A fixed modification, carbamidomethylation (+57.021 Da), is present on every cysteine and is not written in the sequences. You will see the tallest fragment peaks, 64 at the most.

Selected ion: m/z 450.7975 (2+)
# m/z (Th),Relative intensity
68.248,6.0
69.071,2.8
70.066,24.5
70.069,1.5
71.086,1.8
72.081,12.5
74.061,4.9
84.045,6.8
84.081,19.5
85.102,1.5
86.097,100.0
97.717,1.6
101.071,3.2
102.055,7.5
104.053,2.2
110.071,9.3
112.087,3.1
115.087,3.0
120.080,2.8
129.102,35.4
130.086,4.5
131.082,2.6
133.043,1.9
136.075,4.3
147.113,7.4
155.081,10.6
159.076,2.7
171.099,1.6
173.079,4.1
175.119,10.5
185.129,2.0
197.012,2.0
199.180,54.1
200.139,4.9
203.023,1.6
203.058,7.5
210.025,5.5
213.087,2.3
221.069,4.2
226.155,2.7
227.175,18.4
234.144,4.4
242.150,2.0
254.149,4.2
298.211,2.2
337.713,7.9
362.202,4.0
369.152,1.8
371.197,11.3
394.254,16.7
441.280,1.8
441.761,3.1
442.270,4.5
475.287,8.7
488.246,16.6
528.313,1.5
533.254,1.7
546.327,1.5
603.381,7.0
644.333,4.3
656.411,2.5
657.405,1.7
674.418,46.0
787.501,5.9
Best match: IIAKLQSK
Estimated confidence: 99%
Modified residues: none
Theoretical neutral mass: 899.5804 Da
Mass error: +0.0 ppm
Share of listed intensity explained: 64%
Backbone bonds with an ion: 7 of 7
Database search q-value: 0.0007
Precursor neutral mass: 899.580 Da
Stretches of unproven order: none
Explained peaks:
  147.113 y1
  234.144 y2
  362.202 y3
  475.287 y4
  603.381 y5
  674.418 y6
  337.713 y6^2+
  787.501 y7
  394.254 y7^2+
  227.175 b2
  298.211 b3
  129.102 y1-H2O
  130.086 y1-NH3
  656.411 y6-H2O
  199.180 a2
  185.129 IA internal
  200.139 AK internal
  242.150 LQ internal
  441.280 AKLQ internal
  84.045 imm Q-NH3
  84.081 imm K-NH3
  86.097 imm L/I
  101.071 imm Q

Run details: Organisms in this study: Homo sapiens and Mus musculus. The digesting enzyme was trypsin. Acquisition was done on Q Exactive.